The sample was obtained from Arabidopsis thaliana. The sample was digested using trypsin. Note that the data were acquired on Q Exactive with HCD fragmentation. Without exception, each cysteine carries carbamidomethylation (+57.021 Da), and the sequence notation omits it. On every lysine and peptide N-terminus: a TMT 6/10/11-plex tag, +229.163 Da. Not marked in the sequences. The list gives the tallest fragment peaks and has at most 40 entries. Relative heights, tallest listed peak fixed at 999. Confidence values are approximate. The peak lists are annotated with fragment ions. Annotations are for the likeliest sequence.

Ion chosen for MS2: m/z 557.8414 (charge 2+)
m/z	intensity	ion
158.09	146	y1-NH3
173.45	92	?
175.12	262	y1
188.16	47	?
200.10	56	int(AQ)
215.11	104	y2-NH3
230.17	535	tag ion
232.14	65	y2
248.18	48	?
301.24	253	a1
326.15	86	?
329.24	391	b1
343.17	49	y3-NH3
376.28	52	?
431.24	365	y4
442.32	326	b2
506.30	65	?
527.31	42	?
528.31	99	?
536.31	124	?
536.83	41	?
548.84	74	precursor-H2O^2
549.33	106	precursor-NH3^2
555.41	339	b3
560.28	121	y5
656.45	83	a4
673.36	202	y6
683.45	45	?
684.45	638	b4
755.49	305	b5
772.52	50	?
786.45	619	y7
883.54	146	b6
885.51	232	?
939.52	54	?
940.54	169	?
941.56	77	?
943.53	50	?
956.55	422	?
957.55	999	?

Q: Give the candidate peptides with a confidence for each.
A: VLLEAQGR
Probability correct: 0.99
Competing matches: none found

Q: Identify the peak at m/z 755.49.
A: The ion observed at m/z 755.49 is b5. It represents the first 5 residues (VLLEA), charge 1+.

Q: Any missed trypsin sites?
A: It has none.

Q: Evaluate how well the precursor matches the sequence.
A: The calculated m/z equals 557.8427; accordingly, the error equals -2.4 ppm.

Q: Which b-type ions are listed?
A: b1, b2, b3, b4, b5 and b6.